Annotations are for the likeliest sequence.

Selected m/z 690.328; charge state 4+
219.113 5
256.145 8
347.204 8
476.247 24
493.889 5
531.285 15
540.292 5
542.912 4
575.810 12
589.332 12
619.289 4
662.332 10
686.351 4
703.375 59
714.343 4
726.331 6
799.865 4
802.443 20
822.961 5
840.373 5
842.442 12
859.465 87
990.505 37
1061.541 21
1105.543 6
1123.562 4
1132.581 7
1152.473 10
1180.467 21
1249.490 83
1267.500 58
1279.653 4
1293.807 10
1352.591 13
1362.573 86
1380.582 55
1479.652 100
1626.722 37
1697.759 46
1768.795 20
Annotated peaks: 347.204 -> y3; 476.247 -> y4; 589.332 -> y5; 703.375 -> y6; 802.443 -> y7; 859.465 -> y8; 990.505 -> y9; 1061.541 -> y10; 1132.581 -> y11; 1279.653 -> y12; 1180.467 -> b10; 1267.500 -> b11; 1380.582 -> b12; 1479.652 -> b13; 493.889 -> b13^3+; 1626.722 -> b14; 542.912 -> b14^3+; 1697.759 -> b15; 1768.795 -> b16; 686.351 -> y6-NH3; 842.442 -> y8-NH3; 1249.490 -> b11-H2O; 1362.573 -> b12-H2O; 840.373 -> b15-H2O^2+; 1152.473 -> a10; 1352.591 -> a12; 219.113 -> internal FA
Proposed sequence: DVHDGHEENFSIVFAAMGVNLETAR 99%
Share of listed intensity explained: 90%
Cleavages seen: 13 of 24
From protein: V-type proton ATPase subunit B (VMA2, P16140)
Species: Saccharomyces cerevisiae
Measured neutral mass: 2757.283 Da

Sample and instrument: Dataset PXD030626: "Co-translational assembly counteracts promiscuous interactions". The analysed material came from Saccharomyces cerevisiae. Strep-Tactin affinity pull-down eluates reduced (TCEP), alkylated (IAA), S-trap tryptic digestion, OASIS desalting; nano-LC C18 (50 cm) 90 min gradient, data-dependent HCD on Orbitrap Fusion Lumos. Conditions of this sample: material: affinity pull-down eluate. Cleaved with trypsin. Spectra were acquired on Orbitrap Fusion Lumos. Processing: isotope clusters collapsed and converted to charge 1; other peaks left as measured.